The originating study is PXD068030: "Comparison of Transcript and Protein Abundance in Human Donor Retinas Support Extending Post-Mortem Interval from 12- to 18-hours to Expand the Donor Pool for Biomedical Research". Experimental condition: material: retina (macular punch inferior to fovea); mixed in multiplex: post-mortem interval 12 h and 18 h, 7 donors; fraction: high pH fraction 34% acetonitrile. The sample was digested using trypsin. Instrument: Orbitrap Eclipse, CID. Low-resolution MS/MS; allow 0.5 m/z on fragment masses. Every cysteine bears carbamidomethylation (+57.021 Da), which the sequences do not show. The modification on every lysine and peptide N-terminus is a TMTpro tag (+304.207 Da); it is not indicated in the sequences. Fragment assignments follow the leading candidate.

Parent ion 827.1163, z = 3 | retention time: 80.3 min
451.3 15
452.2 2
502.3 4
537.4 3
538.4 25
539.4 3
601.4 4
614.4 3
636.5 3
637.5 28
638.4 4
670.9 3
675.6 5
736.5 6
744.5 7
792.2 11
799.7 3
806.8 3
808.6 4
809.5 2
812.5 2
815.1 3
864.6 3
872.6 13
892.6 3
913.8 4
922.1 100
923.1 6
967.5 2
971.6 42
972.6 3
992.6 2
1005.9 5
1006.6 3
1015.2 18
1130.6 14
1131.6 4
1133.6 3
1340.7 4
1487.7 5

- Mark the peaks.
  b(12)(2+) (922.1) | b(13)(2+) (971.6) | y(3) (637.5) | y(2) (538.4) | b(14)(2+) (1015.2) | y(1) (451.3) | b(6) (1130.6) | b(11)(2+) (872.6) | b(9)(2+) (744.5) | y(4) (736.5) | b(9) (1487.7) | y(9)(2+) (675.6) | b(8) (1340.7) | y(3) isotope (638.4) | b(6) isotope (1131.6) | b(10)(2+) (808.6) | b(7)(2+) (614.4) | b(8)(2+) (670.9) | y(2) isotope (539.4) | y(5) (864.6) | y(1) isotope (452.2) | b(5) (967.5) | y(6) (992.6)

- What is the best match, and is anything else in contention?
  LCQTCYPLFQQVVSK - 0.99

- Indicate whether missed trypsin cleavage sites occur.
  None present.

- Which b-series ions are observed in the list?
  b5, b6, b7, b8, b9, b10, b11, b12, b13 and b14.

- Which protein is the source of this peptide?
  Osteopetrosis-associated transmembrane protein 1 (OSTM1, Q86WC4), residues 111 to 125.